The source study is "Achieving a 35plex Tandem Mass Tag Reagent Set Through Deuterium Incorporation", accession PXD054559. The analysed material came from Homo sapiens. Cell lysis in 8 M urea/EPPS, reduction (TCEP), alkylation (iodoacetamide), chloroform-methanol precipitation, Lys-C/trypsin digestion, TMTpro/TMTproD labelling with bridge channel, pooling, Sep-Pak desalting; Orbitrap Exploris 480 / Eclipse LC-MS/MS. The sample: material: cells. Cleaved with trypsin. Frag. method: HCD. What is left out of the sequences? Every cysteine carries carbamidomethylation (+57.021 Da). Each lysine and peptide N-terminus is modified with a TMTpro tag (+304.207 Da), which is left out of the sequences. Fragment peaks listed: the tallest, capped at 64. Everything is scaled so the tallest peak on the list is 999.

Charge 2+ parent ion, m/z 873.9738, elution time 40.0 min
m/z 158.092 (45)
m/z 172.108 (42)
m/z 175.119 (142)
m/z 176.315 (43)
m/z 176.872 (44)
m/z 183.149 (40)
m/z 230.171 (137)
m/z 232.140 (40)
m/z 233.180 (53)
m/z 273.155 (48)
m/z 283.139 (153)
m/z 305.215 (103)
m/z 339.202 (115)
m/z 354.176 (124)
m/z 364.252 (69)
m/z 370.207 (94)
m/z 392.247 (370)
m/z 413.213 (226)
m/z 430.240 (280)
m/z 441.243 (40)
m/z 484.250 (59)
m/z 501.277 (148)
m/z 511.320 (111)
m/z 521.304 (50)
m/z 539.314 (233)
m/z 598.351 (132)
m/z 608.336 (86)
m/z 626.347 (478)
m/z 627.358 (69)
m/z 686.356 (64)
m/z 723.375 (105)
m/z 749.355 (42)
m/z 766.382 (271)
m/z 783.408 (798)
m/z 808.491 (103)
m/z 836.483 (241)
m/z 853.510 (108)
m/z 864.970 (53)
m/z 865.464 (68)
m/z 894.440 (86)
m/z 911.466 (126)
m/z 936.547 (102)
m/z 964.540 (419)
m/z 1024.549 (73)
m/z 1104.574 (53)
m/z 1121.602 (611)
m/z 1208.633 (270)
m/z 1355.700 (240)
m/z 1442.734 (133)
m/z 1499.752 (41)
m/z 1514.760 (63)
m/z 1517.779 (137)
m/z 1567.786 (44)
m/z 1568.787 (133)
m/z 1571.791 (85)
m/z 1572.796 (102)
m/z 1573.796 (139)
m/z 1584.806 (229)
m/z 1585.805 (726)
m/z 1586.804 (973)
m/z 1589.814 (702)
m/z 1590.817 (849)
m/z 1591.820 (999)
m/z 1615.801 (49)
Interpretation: SFSPLQPGQAPTGR
Confidence: almost certain
Alternative assignments: -
Modifications: only the fixed ones
Formula: C71[13C]7H124N20[15N]2O23
Monoisotopic mass: 1745.9385 Da
Error: -3.1 ppm
Share of listed intensity explained: 51%
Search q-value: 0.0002
Protein match: Autophagy-related protein 9A (ATG9A, Q7Z3C6)
Taxon: Homo sapiens
Neutral mass: 1745.933 Da
Order taken from the database: G8-Q9, P11-T12
Ion assignments:
783.408 → y8
1121.602 → y11
626.347 → b3
964.540 → b6
392.247 → b1
430.240 → y4
766.382 → y8-NH3
1208.633 → y12
836.483 → b5
1355.700 → y13
539.314 → b2
413.213 → y4-NH3
283.139 → int QPG
501.277 → y5
175.119 → y1
598.351 → a3
911.466 → y9
354.176 → int PGQA
339.202 → int PLQ
511.320 → a2
305.215 → cleaved tag
808.491 → a5
936.547 → a6
608.336 → b3-H2O
894.440 → y9-NH3
1024.549 → y10
364.252 → a1
865.464 → parent-NH3++
686.356 → y7
484.250 → y5-NH3
864.970 → parent-H2O++
1104.574 → y11-NH3
521.304 → b2-H2O
158.092 → y1-NH3
232.140 → y2